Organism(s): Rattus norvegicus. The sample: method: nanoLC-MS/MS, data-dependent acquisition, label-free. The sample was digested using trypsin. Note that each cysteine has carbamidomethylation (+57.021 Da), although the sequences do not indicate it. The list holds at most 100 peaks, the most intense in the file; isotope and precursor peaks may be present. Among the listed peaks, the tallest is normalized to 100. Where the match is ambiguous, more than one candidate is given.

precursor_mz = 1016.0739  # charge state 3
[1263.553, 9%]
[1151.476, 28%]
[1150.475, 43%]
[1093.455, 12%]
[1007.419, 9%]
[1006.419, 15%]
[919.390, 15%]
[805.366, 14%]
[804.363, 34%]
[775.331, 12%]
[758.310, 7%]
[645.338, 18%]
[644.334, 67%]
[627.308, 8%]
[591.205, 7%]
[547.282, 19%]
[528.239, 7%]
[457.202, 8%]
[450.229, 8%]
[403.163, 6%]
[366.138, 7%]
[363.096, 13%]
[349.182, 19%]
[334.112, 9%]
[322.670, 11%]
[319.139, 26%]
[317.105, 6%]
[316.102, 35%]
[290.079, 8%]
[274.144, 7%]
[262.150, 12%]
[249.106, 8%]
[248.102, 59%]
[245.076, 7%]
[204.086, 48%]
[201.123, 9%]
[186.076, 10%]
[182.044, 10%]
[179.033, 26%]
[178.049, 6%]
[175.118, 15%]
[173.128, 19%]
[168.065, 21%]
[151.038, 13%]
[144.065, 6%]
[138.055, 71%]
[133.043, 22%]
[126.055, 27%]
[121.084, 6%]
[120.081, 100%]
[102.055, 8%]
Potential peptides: {"[Carbamyl]-GFAGDGNLCSDIDECELGSSDCPPTSSR": "strong"}
Calculated mass: 3045.2022 Da
Error: -0.8 ppm
Intensity explained: 65%
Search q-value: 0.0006
From protein: Pro-epidermal growth factor (Egf, P07522)
Residues: 864-891
Interpreted peaks:
175.118 → y1
262.150 → y2
349.182 → y3
450.229 → y4
547.282 → y5
274.144 → y5++
644.334 → y6
322.670 → y6++
804.363 → y7
919.390 → y8
1006.419 → y9
1093.455 → y10
1150.475 → y11
1263.553 → y12
248.102 → b2
319.139 → b3
775.331 → b8
627.308 → y6-NH3
758.310 → b8-NH3
245.076 → DE internal
290.079 → EC internal
363.096 → CSD internal
403.163 → CEL internal
102.055 → immonium E
120.081 → immonium F
133.043 → immonium C(cam)
121.084 → immonium F 13C
249.106 → b2 13C
645.338 → y6 13C
805.366 → y7 13C
1007.419 → y9 13C
1151.476 → y11 13C